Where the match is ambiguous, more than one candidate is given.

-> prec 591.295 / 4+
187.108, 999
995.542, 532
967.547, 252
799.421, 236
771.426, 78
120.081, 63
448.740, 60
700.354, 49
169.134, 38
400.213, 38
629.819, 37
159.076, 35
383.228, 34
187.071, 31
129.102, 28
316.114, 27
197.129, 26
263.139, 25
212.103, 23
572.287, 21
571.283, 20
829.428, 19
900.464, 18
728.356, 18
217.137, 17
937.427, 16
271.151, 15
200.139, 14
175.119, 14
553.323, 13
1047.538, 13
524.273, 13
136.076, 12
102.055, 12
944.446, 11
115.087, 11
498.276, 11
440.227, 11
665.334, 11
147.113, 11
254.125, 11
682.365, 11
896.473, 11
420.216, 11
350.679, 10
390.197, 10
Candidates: {"KPGETGGTFSAAPNFAFEHAAVR": "probable"}
Calculated monoisotopic mass: 2361.1502 Da; Explained intensity: 10%; Cleavages seen: 9 of 22; Protein's organism: Mycobacterium tuberculosis; Stretches of unproven order: K1-T8, F9-A11, P13-N14, H19-V22
Peak labels: 102.055 = immonium E | 120.081 = immonium F | 175.119 = y1 | 420.216 = y11+++ | 524.273 = y9++ | 553.323 = y5 | 572.287 = y10-H2O++ | 629.819 = y11++ | 665.334 = y12++ | 682.365 = y6 | 728.356 = b8 | 829.428 = y7 | 900.464 = y8 | 944.446 = b10-H2O | 1047.538 = y9

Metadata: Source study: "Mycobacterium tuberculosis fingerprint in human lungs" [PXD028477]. The study covers Homo sapiens and Mycobacterium tuberculosis H37Rv. Conditions of this sample: material: exhaled breath condensate; extract: total protein, trypsin digest. The protein sample was treated with trypsin for digestion. Instrument = Q Exactive HF-X.